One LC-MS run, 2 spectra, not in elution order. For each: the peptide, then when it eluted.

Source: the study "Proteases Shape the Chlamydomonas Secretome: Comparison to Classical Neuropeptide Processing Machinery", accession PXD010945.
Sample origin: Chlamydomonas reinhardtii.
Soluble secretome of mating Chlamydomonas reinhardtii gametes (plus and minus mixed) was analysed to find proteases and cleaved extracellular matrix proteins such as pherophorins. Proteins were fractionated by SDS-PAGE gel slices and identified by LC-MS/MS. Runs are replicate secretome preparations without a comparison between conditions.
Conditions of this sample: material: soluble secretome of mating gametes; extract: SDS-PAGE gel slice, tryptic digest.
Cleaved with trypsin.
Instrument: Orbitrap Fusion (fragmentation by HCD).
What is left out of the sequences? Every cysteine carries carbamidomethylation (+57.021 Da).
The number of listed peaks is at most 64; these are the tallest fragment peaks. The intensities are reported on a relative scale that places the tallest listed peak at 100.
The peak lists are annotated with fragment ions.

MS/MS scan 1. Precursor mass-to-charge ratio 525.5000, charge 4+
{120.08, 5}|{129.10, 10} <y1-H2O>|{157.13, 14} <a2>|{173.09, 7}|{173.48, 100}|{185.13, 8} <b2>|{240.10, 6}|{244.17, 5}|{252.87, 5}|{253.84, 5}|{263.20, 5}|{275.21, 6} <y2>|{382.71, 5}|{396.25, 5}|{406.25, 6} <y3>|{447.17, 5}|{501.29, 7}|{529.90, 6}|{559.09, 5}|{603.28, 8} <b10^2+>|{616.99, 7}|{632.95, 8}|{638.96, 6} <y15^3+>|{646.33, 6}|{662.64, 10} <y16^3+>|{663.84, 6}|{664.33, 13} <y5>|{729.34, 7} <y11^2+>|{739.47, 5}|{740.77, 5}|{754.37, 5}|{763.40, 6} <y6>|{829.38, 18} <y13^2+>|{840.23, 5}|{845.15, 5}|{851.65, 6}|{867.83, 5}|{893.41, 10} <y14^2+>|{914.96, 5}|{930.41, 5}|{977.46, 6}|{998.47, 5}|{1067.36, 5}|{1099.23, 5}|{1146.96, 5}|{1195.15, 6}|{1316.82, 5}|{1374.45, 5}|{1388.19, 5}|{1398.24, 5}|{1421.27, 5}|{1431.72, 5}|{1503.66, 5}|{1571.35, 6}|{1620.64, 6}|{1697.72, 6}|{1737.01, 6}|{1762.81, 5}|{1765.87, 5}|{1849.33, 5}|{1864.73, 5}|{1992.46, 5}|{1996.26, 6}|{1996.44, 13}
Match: LAEQAERYDEMVEEMKK
Match probability: 0.99
RT (min): 71.1

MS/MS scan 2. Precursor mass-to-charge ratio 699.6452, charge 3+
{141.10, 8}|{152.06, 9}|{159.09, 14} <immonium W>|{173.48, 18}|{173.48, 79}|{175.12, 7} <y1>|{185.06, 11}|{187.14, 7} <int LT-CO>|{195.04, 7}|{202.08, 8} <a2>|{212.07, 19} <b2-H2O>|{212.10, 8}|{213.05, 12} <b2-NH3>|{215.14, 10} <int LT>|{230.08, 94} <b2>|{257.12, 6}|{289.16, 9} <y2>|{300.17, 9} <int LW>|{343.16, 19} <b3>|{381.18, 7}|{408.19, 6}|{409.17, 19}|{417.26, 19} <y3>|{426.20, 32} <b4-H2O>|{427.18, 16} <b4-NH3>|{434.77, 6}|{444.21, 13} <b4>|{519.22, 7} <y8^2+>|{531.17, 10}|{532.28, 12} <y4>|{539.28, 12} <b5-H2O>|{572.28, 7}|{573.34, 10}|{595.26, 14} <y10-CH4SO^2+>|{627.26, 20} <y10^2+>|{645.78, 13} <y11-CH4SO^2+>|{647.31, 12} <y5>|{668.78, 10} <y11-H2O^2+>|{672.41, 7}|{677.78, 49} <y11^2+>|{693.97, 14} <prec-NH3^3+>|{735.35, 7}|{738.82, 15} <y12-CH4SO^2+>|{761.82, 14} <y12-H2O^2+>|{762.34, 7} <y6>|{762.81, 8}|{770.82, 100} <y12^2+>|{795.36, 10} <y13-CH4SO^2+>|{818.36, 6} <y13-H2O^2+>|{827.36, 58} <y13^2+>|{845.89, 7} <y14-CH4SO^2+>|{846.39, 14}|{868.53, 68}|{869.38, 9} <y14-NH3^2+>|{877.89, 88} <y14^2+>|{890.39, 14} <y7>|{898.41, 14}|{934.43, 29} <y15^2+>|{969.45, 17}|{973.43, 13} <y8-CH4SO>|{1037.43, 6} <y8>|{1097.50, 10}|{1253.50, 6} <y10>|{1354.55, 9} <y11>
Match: DNLTLWTSEM[Oxidation]QDDDKNR
Match probability: 0.99
RT (min): 71.3